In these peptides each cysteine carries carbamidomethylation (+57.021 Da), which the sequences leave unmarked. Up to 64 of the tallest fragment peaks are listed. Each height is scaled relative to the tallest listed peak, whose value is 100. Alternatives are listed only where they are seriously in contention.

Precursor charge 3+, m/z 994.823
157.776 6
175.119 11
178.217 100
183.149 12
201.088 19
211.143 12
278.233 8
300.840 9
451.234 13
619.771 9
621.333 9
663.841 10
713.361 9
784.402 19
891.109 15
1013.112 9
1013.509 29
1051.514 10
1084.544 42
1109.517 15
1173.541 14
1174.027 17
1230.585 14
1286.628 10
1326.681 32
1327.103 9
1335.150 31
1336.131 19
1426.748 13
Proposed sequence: EALPLIEDSSNCDIVK[GG]ATQYGIFER
Probability: 99%
Close rivals: n/a
Modified residues: a diglycine remnant of ubiquitin on K16; Chemical formula: C129H204N34O45S; Share of listed intensity explained: 52%; Cleavages seen: 12 of 24; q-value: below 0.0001; Taxon: Homo sapiens
Fragment assignments:
157.776 6 ?
175.119 11 y1
178.217 100 ?
183.149 12 int(LP-CO)
201.088 19 b2
211.143 12 int(LP)
278.233 8 ?
300.840 9 ?
451.234 13 y3
619.771 9 ?
621.333 9 y5
663.841 10 y10++
713.361 9 ?
784.402 19 y6
891.109 15 ?
1013.112 9 ?
1013.509 29 y8
1051.514 10 y17++
1084.544 42 y9
1109.517 15 ?
1173.541 14 y19++
1174.027 17 ?
1230.585 14 ?
1286.628 10 y21++
1326.681 32 y10
1327.103 9 ?
1335.150 31 y22++
1336.131 19 ?
1426.748 13 ?

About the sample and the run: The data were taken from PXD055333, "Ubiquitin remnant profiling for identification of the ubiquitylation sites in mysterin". The specimen is from Homo sapiens. Recorded for this sample: strain: HEK293T; material: cells; genotype: mysterin wild type overexpression; extract: K-ε-GG ubiquitin remnant peptide enrichment. Proteins were subjected to digestion with trypsin. Instrument = Orbitrap Fusion Lumos; fragmentation = HCD.